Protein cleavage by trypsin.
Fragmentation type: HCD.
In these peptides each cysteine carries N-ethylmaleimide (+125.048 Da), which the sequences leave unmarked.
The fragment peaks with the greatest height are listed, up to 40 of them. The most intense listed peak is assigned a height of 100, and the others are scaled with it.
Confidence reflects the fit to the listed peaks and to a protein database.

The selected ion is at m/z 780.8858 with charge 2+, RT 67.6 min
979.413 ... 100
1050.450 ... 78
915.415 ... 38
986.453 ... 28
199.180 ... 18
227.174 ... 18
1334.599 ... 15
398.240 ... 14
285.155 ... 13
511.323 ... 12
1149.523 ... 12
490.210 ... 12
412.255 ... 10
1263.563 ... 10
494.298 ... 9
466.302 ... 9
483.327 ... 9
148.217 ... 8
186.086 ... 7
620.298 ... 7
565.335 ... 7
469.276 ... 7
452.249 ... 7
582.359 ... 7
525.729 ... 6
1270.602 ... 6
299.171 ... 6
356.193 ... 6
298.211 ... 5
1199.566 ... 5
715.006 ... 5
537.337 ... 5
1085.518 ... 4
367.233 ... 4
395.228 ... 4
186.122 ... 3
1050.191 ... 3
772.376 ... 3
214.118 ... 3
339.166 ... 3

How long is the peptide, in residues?
The peptide is 13 residues long.

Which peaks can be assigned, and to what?
979.413 -> y7+, 1050.450 -> y8+, 915.415 -> y7-CH4SO+, 986.453 -> y8-CH4SO+, 199.180 -> a2+, 227.174 -> b2+, 1334.599 -> y11+, 398.240 -> internal-LANV, 285.155 -> internal-ANV, 511.323 -> b5+, 1149.523 -> y9+, 490.210 -> y7++, 412.255 -> b4+, 1263.563 -> y10+, 494.298 -> b5-NH3+, 483.327 -> a5+, 186.086 -> internal-AN, 620.298 -> y4+, 565.335 -> b6-NH3+, 582.359 -> b6+, 525.729 -> y8++, 1270.602 -> y11-CH4SO+, 299.171 -> internal-LAN, 356.193 -> internal-ANVA, 298.211 -> b3+, 1199.566 -> y10-CH4SO+, 1085.518 -> y9-CH4SO+, 395.228 -> b4-NH3+, 186.122 -> internal-NV-CO, 772.376 -> precursor-NH3++, 214.118 -> internal-NV

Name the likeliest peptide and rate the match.
LLANVAPM[Oxidation]DWMQR
Posterior probability: 98%
Alternative assignments: none close

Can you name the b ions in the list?
b2, b3, b4, b5 and b6.